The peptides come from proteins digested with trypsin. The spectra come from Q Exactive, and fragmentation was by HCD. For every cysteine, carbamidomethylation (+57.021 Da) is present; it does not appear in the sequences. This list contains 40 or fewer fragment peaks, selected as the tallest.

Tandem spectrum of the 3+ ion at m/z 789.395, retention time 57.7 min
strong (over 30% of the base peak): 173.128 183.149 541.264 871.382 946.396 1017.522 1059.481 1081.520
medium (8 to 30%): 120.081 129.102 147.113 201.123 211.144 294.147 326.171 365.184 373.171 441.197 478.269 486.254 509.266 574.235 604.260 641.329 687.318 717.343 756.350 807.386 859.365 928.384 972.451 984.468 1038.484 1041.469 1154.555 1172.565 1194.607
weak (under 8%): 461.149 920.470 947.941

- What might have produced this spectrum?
  SLGDISDEELLLPIDDYLAM[+15.9949]K
Match probability: 99%

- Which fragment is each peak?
  147.113 -> y(1), 294.147 -> y(2), 365.184 -> y(3), 478.269 -> y(4), 641.329 -> y(5), 756.350 -> y(6), 871.382 -> y(7), 984.468 -> y(8), 1081.520 -> y(9), 541.264 -> y(9)++, 1194.607 -> y(10), 201.123 -> b(2), 373.171 -> b(4), 486.254 -> b(5), 946.396 -> b(9), 1059.481 -> b(10), 1172.565 -> b(11), 129.102 -> y(1)-H2O, 807.386 -> y(7)-CH4SO, 920.470 -> y(8)-CH4SO, 1017.522 -> y(9)-CH4SO, 509.266 -> y(9)-CH4SO++, 928.384 -> b(9)-H2O, 1041.469 -> b(10)-H2O, 1154.555 -> b(11)-H2O, 173.128 -> a(2), 183.149 -> int(LP-CO), 211.144 -> int(LP), 326.171 -> int(PID), 441.197 -> int(PIDD), 461.149 -> int(SDEE), 604.260 -> int(PIDDY), 717.343 -> int(PIDDYL)

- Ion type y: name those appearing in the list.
  y1, y2, y3, y4, y5, y6, y7, y8, y9 and y10.

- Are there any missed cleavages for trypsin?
  Zero missed sites.

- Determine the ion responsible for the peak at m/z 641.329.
  m/z: 641.329 | Ion: y(5) | Description: the last 5 residues (YLAMK), charge 1+

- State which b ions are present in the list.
  b2, b4, b5, b9, b10 and b11.